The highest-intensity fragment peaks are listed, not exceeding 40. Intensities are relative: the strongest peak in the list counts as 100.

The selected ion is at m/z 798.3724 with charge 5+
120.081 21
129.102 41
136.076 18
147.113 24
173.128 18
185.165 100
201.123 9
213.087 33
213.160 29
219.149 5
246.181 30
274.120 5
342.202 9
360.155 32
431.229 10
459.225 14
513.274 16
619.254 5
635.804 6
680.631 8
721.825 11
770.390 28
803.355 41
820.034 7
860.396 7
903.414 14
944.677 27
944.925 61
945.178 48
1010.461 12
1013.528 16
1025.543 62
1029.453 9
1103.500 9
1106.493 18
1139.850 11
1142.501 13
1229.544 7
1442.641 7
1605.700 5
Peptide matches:
1. VIPDFVC[Carbamidomethyl]QGGDITKHDGTGGQSIYGDKFEDENFDVK (0.90)
Modified residues: carbamidomethylation on C7; Precursor mass error: -0.3 ppm; Matched intensity: 62%; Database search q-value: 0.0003; From protein: E3 SUMO-protein ligase RanBP2 (RANBP2, P49792); Species: Homo sapiens; Order not fixed by the main ion series: V1-I2, P3-V6, C7-Q8, G9-K14, H15-D16, G17-Q21, S22-I23, G25-D26, F28-D34
Assignments:
120.081 → Imm-F
129.102 → y1-H2O
136.076 → Imm-Y
147.113 → y1
173.128 → int. SI-CO
185.165 → a2
201.123 → int. SI
213.087 → int. PD
213.160 → b2
246.181 → y2
360.155 → int. PDF
459.225 → int. PDFV
619.254 → int. PDFVC[Carbamidomethyl]
635.804 → y10++
721.825 → y12++
803.355 → y13++
820.034 → y22+++
903.414 → y15++
1010.461 → y28+++
1103.500 → y20++
1106.493 → y30+++
1142.501 → y9
1229.544 → y22++
1442.641 → y12
1605.700 → y13

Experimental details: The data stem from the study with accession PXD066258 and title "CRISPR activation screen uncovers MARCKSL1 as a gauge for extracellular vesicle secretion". The material is from Homo sapiens. Proteolysis was carried out with trypsin. These are HCD spectra.